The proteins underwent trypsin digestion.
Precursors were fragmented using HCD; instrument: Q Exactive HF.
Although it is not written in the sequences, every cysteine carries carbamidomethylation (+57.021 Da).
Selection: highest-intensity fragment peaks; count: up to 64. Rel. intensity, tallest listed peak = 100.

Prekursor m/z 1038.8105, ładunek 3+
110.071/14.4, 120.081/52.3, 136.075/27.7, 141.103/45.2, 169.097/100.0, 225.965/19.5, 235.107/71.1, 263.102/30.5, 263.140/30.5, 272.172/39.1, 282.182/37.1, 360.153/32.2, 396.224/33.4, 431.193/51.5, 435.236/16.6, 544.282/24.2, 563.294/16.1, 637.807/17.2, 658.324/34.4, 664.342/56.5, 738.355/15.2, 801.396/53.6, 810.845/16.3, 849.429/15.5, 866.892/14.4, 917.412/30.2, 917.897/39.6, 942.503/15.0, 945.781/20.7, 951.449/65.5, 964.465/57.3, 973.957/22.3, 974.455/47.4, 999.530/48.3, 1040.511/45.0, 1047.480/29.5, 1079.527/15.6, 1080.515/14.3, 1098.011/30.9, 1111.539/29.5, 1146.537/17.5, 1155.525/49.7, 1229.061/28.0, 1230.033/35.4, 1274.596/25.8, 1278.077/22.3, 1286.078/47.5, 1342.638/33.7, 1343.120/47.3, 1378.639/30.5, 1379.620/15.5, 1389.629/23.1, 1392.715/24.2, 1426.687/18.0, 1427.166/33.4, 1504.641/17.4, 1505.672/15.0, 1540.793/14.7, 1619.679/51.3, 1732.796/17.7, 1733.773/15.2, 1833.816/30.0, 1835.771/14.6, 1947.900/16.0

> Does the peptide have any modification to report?
No, there is none to report.

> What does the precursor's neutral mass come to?
Mass (neutral) 3113.410 Da, computed as (m/z − 1.00728) × 3.

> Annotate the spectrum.
y2	272.17
y3	435.24
y4	563.29
y5	664.34
y6	801.40
y7	964.47
y8	1111.54
y9	1274.60
y9²⁺	637.81
y10	1389.63
y11	1504.64
y12	1619.68
y13²⁺	866.89
y14	1833.82
y14²⁺	917.41
y15²⁺	973.96
y16²⁺	1047.48
y17²⁺	1098.01
y18²⁺	1155.53
y19²⁺	1229.06
y20²⁺	1286.08
y21²⁺	1342.64
y23²⁺	1426.69
y23³⁺	951.45
b2	263.10
b3	360.15
b4	431.19
b5	544.28
b6	658.32
a2	235.11
internal PA-CO	141.10
internal PA	169.10
internal PAL	282.18
internal PALN	396.22
immonium H	110.07
immonium F	120.08
immonium Y	136.08
y15²⁺+i	974.46

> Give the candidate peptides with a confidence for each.
DFPALNFDTFLTIDDDYFYHTQYPR
Confidence: confident
Other possibilities: nothing close